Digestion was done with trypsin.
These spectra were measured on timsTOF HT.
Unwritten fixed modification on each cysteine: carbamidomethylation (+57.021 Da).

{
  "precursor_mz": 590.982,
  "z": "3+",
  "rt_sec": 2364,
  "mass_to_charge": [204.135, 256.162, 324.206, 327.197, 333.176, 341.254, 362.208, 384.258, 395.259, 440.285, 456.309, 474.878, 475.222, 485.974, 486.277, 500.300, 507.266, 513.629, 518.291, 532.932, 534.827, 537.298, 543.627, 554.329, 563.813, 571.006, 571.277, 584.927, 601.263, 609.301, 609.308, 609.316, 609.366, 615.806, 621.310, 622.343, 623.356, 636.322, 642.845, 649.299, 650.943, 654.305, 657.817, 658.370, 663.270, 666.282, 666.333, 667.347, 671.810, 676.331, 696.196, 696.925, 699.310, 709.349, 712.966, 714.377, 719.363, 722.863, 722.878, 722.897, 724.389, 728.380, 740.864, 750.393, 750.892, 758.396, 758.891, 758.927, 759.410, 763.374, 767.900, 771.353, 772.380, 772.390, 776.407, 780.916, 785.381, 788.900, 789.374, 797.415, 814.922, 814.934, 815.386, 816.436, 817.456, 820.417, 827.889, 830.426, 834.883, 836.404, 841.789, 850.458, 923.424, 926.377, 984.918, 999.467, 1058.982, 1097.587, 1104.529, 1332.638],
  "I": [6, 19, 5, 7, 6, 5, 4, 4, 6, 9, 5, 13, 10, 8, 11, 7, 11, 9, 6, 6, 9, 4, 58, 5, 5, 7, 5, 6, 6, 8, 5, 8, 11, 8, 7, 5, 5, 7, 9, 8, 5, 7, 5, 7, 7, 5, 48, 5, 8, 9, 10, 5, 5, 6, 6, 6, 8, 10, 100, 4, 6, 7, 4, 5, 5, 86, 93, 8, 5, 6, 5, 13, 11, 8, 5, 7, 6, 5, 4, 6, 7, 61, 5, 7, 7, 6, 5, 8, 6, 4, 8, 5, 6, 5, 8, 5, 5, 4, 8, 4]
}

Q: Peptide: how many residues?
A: A total of 17 residues.

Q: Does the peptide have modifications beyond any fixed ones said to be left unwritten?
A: No modification to report.

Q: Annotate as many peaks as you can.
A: 204.135: y2+; 333.176: y3+; 719.363: y7+; 1104.529: y10+; 609.308: y11++; 666.333: y12++; 722.878: y13++; 758.396: y14++; 814.934: y15++; 543.627: y15+++; 850.458: y16++; 256.162: b3+; 327.197: b4+; 440.285: b5+; 554.329: b6+; 657.817: y12-NH3++; 537.298: b6-NH3+; 518.291: b10-NH3++; 758.891: y14++ isotope

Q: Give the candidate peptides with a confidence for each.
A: AALALNLNDRGELSEGK
Confidence: 99%
Lower-ranked matches: none close